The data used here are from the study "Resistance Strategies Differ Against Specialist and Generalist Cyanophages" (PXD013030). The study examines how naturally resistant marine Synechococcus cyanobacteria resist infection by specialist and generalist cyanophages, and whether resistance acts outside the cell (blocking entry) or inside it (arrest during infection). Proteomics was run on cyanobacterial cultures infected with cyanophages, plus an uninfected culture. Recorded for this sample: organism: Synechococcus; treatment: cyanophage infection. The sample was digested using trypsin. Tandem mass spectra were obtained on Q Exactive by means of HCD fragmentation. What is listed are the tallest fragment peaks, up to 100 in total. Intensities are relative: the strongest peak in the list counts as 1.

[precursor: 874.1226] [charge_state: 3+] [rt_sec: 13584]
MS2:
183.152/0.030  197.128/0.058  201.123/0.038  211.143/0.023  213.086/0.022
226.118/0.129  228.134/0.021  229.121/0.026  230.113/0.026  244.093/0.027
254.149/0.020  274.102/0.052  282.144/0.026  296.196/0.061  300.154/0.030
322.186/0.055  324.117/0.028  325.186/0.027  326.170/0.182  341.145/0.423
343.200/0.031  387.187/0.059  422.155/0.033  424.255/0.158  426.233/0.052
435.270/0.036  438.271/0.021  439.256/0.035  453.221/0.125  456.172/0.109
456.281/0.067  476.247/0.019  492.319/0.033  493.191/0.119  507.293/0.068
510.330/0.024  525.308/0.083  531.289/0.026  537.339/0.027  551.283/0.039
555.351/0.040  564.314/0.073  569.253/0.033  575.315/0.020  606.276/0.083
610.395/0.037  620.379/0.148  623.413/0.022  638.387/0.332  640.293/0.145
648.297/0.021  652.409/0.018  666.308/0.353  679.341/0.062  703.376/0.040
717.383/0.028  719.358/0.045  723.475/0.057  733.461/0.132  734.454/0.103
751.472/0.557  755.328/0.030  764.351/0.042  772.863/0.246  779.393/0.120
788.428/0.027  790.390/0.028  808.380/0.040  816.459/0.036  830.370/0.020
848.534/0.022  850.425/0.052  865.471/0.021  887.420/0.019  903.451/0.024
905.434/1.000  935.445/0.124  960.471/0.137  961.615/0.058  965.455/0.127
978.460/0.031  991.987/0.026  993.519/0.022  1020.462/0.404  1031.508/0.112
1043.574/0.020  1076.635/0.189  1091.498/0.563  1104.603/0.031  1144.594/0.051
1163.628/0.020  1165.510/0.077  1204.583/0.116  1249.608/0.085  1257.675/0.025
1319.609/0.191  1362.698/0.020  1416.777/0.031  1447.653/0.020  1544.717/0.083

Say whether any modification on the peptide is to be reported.
No modification to report.

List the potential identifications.
PVVQTLLPLDPQDIADPEDEIFR 99%

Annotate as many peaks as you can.
y7+ (905.434), y9+ (1091.498), b7+ (751.472), int. DPQ (341.145), y8+ (1020.462), int. PLDPQD (666.308), b6+ (638.387), y13++ (772.863), y11+ (1319.609), b10+ (1076.635), int. PLD (326.170), b4+ (424.255), b6-H2O+ (620.379), int. PQDIAD (640.293), b7-H2O+ (733.461), int. PQ (226.118), y7++ (453.221), y16++ (935.445), y10+ (1204.583), int. DPQD (456.172), b5+ (525.308), y13+ (1544.717), y4+ (564.314), b5-H2O+ (507.293), int. QTLL (456.281), y5+ (679.341), b3+ (296.196), b9+ (961.615), b2+ (197.128), a7+ (723.475), y2+ (322.186), y13-NH3++ (764.351), y6+ (808.380), int. PLDPQ (551.283), a6+ (610.395), y3+ (435.270), int. LPLD (439.256), b13+ (1416.777), int. DIA (300.154), int. QD (244.093), y17++ (991.987), int. QT (230.113), int. LP (211.143), int. DP (213.086), int. VQ (228.134), y12+ (1447.653), y14++ (830.370), y7-H2O+ (887.420)

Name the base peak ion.
That peak, m/z 905.434, is y7+: the last 7 residues (PEDEIFR), charge 1+.